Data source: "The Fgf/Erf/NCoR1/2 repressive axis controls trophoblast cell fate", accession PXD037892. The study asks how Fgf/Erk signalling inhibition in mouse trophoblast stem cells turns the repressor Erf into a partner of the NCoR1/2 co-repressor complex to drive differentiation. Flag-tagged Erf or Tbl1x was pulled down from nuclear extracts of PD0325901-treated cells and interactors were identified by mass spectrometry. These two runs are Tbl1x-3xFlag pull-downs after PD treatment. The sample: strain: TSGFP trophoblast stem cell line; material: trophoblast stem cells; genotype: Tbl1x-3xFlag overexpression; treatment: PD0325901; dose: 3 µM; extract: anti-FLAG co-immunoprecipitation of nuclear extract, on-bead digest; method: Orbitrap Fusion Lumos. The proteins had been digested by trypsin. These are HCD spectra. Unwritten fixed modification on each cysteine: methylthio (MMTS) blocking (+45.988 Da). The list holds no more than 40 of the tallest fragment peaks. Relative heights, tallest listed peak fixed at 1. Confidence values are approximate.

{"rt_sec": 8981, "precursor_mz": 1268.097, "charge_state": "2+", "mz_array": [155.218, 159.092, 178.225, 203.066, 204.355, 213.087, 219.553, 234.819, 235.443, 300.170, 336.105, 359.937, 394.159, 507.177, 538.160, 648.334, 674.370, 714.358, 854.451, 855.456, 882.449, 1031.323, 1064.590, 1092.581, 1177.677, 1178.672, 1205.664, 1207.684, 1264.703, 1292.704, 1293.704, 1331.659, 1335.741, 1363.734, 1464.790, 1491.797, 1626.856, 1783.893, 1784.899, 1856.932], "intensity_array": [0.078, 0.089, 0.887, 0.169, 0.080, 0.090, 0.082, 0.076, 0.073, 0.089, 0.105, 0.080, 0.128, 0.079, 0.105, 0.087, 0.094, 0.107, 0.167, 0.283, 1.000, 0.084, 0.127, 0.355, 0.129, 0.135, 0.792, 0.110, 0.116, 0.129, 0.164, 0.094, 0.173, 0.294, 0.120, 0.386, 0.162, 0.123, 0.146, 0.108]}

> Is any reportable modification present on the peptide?
Modifications to report: none.

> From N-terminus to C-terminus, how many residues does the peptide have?
22 residues.

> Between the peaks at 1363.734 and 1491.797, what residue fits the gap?
A gap of 128.063 fits glutamine (Q), residue mass 128.059.

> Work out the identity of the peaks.
y3 +SDD: 336.105
y5 +SD: 538.160
b2 +IW: 300.170
b5 +ERE: 714.358
b7 +PA: 882.449
b9 +PL: 1092.581
b10 +L: 1205.664
b11 +S: 1292.704
b12 +A: 1363.734
b13 +Q: 1491.797
b15 +YE: 1783.893
a7: 854.451
a9: 1064.590
a10: 1177.677
a11: 1264.703
a12: 1335.741
internal SD: 203.066
internal YET: 394.159
Imm-W: 159.092
a10 M+1: 1178.672
b11 M+1: 1293.704
b15 M+1: 1784.899

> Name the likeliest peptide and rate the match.
IWEREPAPLLSAQYETLSDSDD
Reliability: 99%

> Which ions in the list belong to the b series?
b2, b5, b7, b9, b10, b11, b12, b13 and b15.